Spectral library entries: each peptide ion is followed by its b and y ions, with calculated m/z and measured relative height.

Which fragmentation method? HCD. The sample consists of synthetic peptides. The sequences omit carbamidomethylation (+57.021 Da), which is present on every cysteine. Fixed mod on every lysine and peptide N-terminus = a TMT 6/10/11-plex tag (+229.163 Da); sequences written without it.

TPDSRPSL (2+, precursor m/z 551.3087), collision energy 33
559.320 <100> (y5)
543.298 <99> (b3)
393.719 <28> (b5^2+)
331.218 <26> (b1)
316.187 <15> (y3)
771.400 <14> (y7)
485.761 <4> (b7^2+)
630.330 <2> (b4)

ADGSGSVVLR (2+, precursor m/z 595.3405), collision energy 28
175.119 <100> (y1)
416.234 <89> (b2)
774.447 <47> (y8)
902.478 <29> (b8)
803.410 <27> (b7)
301.207 <25> (b1)
1015.562 <22> (b9)
889.474 <12> (y9)
704.341 <10> (b6)
560.288 <7> (b4)
288.203 <5> (y2)
630.393 <5> (y6)
387.271 <4> (y3)
473.256 <3> (b3)

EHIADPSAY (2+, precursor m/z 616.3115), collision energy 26
795.420 <100> (b5)
398.214 <67> (b5^2+)
490.256 <54> (b7^2+)
437.203 <48> (y4)
525.775 <34> (b8^2+)
680.393 <30> (b4)
609.356 <20> (b3)
446.740 <18> (b6^2+)
496.272 <18> (b2)
182.081 <10> (y1)
253.118 <10> (y2)
552.230 <6> (y5)
979.505 <5> (b7)
340.700 <4> (b4^2+)
1050.542 <4> (b8)
340.150 <3> (y3)
359.213 <3> (b1)
892.473 <1> (b6)